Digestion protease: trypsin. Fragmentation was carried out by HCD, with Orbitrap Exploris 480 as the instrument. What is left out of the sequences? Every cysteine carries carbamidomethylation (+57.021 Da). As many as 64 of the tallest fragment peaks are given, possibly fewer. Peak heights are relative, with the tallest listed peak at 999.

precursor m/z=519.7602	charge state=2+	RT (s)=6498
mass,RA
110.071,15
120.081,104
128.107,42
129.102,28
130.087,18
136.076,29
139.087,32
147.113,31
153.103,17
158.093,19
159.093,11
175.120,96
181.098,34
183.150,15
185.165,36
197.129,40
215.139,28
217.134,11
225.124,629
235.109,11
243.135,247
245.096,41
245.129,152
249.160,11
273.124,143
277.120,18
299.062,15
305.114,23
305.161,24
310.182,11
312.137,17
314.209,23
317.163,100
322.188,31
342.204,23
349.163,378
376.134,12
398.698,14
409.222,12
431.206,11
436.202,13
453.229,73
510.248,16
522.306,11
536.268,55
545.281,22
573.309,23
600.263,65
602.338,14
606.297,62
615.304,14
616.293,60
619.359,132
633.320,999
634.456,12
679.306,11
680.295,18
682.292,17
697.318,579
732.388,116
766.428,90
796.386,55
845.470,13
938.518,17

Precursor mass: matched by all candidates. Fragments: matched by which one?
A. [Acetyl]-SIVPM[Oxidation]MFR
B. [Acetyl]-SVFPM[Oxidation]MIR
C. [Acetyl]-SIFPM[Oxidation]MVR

A
b and y ion matches: 10 for A, 1 for B and 4 for C.

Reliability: 99%
Assigned peaks: 175.120 [y1]; 322.188 [y2]; 453.229 [y3]; 600.263 [y4]; 697.318 [y5]; 349.163 [y5 2+]; 796.386 [y6]; 398.698 [y6 2+]; 243.135 [b2]; 342.204 [b3]; 158.093 [y1-NH3]; 305.161 [y2-NH3]; 436.202 [y3-NH3]; 536.268 [y4-CH4SO]; 633.320 [y5-CH4SO]; 680.295 [y5-NH3]; 317.163 [y5-CH4SO 2+]; 732.388 [y6-CH4SO]; 845.470 [y7-CH4SO]; 225.124 [b2-H2O]; 215.139 [a2]; 314.209 [a3]; 197.129 [int. VP]; 245.096 [int. PM[Oxidation]]; 376.134 [int. PM[Oxidation]M]; 120.081 [F immonium]